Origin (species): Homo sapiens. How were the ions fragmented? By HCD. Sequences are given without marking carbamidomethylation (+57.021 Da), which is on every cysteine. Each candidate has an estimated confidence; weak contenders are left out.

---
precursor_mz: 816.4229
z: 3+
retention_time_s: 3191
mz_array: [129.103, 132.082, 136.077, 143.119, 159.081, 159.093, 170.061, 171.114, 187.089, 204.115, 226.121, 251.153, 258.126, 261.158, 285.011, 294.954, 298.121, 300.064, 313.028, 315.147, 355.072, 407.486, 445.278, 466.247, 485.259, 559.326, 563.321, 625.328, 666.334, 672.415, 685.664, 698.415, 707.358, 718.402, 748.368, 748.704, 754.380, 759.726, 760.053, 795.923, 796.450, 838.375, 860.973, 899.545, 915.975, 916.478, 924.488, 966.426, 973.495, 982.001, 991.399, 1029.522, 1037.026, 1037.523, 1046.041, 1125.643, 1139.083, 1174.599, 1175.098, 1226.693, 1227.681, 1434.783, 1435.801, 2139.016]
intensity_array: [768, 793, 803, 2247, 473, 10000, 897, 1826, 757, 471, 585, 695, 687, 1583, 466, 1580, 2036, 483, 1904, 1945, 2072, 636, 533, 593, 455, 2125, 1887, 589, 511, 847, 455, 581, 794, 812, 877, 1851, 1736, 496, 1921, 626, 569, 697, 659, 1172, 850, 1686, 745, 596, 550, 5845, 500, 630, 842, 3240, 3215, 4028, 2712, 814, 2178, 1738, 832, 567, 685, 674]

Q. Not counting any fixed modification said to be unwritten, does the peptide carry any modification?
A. No, none.

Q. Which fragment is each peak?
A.
mz,ion
261.158,y2+ +NK
445.278,y4+ +AL
559.326,y5+ +N
672.415,y6+ +I
899.545,y8+ +NL
1125.643,y10+ +PE
563.321,y10++
1226.693,y11+ +T
1434.783,y13+ +HA
795.923,y15++ +GV
924.488,y17++ +QE
982.001,y18++ +D
1046.041,y19++ +Q
1139.083,y20++ +W
759.726,y20+++
1174.599,y21++ +A
171.114,b2+ +VA
485.259,b4+ +WQ
1037.523,b19++
129.103,y1-H2O+
915.975,y17-NH3++
973.495,y18-NH3++
1037.026,y19-H2O++
143.119,a2+
258.126,internal AW
315.147,internal WQ
159.093,Imm-W
916.478,y17-NH3++ 13C
1175.098,y21++ 13C

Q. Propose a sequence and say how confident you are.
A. VAWQDQEGVHATPENLINALNK, 0.99